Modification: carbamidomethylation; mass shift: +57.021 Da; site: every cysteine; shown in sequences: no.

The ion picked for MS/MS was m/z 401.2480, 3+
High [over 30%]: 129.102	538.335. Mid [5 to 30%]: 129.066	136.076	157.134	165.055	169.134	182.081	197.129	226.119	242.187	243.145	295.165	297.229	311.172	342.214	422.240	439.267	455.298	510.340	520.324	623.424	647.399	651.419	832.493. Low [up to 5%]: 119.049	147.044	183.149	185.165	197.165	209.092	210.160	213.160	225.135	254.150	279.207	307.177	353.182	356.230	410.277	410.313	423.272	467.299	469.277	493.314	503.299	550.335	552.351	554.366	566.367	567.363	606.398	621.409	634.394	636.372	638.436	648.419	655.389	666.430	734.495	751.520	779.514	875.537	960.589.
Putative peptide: GAIKPVNKVLY
Probability: 90%
Formula: C57H96N14O14
Theoretical neutral mass: 1200.7230 Da
Intensity explained: 15%
Cleavages seen: 7 of 10
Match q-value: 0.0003
Protein: Glutamate dehydrogenase (gdh-1, Q23621)
Protein positions: 85-95
Species: Caenorhabditis elegans
Residues the ladder does not order: G1-A2, N7-V9
Explained peaks: b2 (129.066), immonium Y (136.076), y1 (182.081), y2 (295.165), b5 (467.299), b6 (566.367), y5 (636.372), y7 (832.493), y8 (960.589)

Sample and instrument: Taxon: Caenorhabditis elegans. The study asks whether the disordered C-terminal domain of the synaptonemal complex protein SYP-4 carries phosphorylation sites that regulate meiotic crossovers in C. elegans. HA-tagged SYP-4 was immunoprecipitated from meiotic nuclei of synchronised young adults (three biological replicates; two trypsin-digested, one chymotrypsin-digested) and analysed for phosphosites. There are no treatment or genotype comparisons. Recorded for this sample: strain: syp-4::ha(ie29); gfp::cosa-1(meIs8); genotype: HA-tagged SYP-4, GFP-tagged COSA-1; material: meiotic nuclei from germline; time: young adult (48 hours after L1); medium: peptone-enriched nematode growth medium with E. coli OP50; treatment: bait: anti-HA antibody (SYP-4::HA); extract: anti-HA immunoprecipitation, in-gel digestion. The proteins underwent chymotrypsin digestion.